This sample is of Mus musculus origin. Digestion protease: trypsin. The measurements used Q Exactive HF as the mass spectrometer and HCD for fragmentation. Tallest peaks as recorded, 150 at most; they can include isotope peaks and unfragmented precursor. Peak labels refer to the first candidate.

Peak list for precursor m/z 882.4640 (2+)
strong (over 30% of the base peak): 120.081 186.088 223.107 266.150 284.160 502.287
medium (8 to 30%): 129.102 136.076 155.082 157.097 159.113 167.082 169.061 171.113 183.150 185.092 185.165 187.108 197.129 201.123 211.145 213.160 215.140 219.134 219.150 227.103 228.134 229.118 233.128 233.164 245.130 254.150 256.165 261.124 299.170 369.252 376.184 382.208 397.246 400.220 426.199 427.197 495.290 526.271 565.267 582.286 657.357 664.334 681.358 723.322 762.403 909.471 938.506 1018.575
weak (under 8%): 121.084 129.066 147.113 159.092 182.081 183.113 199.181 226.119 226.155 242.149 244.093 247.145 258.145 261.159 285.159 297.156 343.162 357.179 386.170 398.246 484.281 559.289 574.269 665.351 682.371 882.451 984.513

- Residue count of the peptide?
  The peptide is 16 residues long.

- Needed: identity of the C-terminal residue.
  It is serine (S).

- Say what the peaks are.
  219.134 is y2 +LS | 502.287 is y5 +PSV | 665.351 is y6 +Y | 762.403 is y7 +P | 909.471 is y8 +F | 186.088 is b2 +GQ | 299.170 is b3 +L | 400.220 is b4 +T | 201.123 is y2-H2O | 484.281 is y5-H2O | 169.061 is b2-NH3 | 382.208 is b4-H2O | 495.290 is b5-H2O | 984.513 is b9-H2O | 266.150 is int(PSV-H2O) | 284.160 is int(PSV) | 343.162 is int(DQV) | 357.179 is int(IDQ) | 397.246 is int(PSVL) | 657.357 is int(PYPSVL) | 120.081 is imm(F) | 136.076 is imm(Y) | 121.084 is imm(F) M+1 | 398.246 is int(PSVL) M+1

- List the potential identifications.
  GQLTIDQVFPYPSVLS
Confidence: 99%

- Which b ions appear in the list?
  b2, b3 and b4.